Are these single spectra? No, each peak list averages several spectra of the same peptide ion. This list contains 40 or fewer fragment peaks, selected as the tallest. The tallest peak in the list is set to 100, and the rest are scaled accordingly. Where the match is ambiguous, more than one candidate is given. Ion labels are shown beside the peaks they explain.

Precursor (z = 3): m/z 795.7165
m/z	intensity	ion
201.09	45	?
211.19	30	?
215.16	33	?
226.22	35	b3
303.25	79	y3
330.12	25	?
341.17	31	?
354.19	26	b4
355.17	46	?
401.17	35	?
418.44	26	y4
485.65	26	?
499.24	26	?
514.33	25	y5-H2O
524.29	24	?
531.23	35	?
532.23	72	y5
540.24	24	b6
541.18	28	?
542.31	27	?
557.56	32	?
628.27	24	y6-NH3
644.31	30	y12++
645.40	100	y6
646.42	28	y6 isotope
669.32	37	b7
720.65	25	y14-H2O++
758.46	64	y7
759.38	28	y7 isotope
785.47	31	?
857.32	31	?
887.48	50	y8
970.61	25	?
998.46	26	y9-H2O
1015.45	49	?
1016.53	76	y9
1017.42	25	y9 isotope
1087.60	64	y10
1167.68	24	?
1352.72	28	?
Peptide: GAPQDAEQMGISLAEELLNN(+0.98)GAR
Probability: 98%
Modified residues: deamidation on N20 | Molecular formula: C98H161N29O38S | Matched intensity: 58% | Backbone bonds with an ion: 13 of 22 | Protein match: Porphobilinogen deaminase (hemC, P06983) | Protein positions: 278-300 | Species: Escherichia coli

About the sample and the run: organism=Escherichia coli. Fragmented by HCD. Fragment m/z values are accurate only to about 0.5.